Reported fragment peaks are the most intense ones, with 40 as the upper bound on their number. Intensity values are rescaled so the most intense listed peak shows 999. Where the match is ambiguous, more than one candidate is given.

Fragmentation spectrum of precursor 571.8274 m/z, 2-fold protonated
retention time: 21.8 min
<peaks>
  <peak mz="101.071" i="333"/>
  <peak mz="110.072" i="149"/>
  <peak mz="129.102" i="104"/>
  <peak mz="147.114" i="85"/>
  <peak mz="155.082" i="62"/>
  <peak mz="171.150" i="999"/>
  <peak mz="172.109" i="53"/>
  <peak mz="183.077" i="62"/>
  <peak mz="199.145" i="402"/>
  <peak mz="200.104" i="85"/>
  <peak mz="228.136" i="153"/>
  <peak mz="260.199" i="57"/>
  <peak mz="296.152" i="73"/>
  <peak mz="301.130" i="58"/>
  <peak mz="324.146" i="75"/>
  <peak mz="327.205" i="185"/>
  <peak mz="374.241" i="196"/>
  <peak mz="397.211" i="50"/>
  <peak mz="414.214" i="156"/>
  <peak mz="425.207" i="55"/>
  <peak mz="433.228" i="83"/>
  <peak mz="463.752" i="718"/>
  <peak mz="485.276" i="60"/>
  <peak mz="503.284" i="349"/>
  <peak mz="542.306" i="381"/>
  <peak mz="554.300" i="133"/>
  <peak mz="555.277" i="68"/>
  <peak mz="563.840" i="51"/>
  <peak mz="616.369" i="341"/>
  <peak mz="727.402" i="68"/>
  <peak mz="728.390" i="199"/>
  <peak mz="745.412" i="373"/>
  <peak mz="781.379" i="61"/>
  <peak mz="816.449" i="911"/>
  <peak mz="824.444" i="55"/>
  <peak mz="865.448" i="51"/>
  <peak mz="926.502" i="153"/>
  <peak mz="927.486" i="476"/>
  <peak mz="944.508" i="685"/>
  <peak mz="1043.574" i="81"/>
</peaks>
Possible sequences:
1. VVQAEIENLK 99%
PTMs: none; Molecular formula: C50H87N13O17; Monoisotopic mass: 1141.6343 Da; Error: +5.2 ppm; Explained intensity: 82%; Cleavages seen: 9 of 9; Neutral mass: 1141.640 Da; Order not fixed by the main ion series: none
Annotated peaks:
Imm-Q: 101.071
y1-18: 129.102
y1: 147.114
a2: 171.150
int(QA-28): 172.109
b2: 199.145
int(QA): 200.104
int(VQ): 228.136
y2: 260.199
b3: 327.205
y3: 374.241
y8-18^2: 463.752
y4-18: 485.276
y4: 503.284
y5: 616.369
y6-18: 727.402
y6-17: 728.390
y6: 745.412
y7: 816.449
b8-18: 865.448
y8-18: 926.502
y8-17: 927.486
y8: 944.508
y9: 1043.574

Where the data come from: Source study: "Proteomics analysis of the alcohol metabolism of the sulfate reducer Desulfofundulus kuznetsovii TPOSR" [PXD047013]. Origin (species): Desulfofundulus sp. TPOSR. The sample: strain: TPOSR (DSM 110707); genome: GCF_011393055.1; material: cells; treatment: lactate (20 mM) as electron donor; time: mid-exponential phase. Protein cleavage by trypsin. These are HCD spectra acquired on Orbitrap Exploris 480.